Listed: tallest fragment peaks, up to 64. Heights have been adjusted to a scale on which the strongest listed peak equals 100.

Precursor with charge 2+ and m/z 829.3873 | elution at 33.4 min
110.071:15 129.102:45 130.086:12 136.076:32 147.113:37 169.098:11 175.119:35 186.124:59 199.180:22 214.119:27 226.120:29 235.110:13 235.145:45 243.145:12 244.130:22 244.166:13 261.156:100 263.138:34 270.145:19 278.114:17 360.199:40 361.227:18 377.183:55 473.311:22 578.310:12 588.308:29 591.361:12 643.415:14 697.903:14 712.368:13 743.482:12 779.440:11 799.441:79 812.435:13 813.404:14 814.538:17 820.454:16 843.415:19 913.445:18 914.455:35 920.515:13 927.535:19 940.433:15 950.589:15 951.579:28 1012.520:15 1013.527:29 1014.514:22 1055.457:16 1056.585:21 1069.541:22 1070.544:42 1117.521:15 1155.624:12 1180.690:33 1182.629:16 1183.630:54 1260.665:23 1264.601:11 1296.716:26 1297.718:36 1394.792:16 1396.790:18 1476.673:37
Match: LLDNFDGTYETQGGK
Estimated confidence: probable
Other possibilities: nothing close
Modifications: none | Elemental formula: C72H108N18O27 | Intensity explained: 23% | Cleavages seen: 4 of 14 | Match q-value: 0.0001 | Organism: Bos taurus | Measured neutral mass: 1656.760 Da | Residues the ladder does not order: L1-F5, G7-Q12
Assigned peaks: 147.113 y1; 261.156 y3; 940.433 y9; 1055.457 y10; 129.102 y1-H2O; 130.086 y1-NH3; 186.124 y2-H2O; 243.145 y3-H2O; 244.130 y3-NH3; 199.180 a2; 136.076 immonium Y

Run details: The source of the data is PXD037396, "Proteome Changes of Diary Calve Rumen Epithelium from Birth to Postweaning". organism=Bos taurus. Conditions of this sample: strain: Holstein; material: rumen epithelium. Enzymatic digestion was performed using trypsin. The measurements used Q Exactive HF as the mass spectrometer and HCD for fragmentation.